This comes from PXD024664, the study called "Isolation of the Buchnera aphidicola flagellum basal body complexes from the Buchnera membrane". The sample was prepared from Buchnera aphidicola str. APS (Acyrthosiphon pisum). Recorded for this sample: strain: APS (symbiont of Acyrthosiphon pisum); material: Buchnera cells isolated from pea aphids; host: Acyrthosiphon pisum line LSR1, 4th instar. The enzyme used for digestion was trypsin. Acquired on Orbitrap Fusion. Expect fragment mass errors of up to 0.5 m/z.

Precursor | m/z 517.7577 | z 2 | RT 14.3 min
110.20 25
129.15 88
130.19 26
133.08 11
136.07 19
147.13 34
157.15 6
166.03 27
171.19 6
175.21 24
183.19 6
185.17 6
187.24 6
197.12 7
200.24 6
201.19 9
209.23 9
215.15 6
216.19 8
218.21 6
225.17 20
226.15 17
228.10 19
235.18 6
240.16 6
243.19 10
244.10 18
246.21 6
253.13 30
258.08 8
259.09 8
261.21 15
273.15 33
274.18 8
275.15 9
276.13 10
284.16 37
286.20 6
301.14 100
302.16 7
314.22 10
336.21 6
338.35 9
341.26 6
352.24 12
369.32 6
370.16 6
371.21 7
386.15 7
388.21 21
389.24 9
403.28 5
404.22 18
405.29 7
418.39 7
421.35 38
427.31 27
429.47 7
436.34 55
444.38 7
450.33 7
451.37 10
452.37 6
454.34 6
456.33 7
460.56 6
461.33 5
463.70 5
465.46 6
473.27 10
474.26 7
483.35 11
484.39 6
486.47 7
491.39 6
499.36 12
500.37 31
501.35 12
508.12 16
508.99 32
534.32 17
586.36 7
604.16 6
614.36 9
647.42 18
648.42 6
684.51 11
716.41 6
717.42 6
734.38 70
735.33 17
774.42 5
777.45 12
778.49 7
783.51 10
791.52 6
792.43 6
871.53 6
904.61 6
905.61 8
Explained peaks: {"147.13": "y1", "261.21": "y2", "421.35": "y3", "534.32": "y4", "647.42": "y5", "734.38": "y6", "436.34": "y7++", "301.14": "b2", "388.21": "b3", "614.36": "b5", "774.42": "b6", "129.15": "y1-H2O", "243.19": "y2-H2O", "403.28": "y3-H2O", "404.22": "y3-NH3", "716.41": "y6-H2O", "483.35": "b4-H2O", "273.15": "a2", "473.27": "a4", "586.36": "a5", "508.99": "precursor-H2O++", "110.20": "Imm-H", "405.29": "y3-NH3 isotope", "648.42": "y5 isotope", "735.33": "y6 isotope"}
Proposed peptide: YHSLIC(cam)NK
P(correct): 99%
Calculated monoisotopic mass: 1033.5015 Da; Cleavages seen: 7 of 7; From protein: Anthranilate synthase component 2 (trpG, Q44696); Position in protein: 132-139; Precursor neutral mass: 1033.501 Da; Order not fixed by the main ion series: none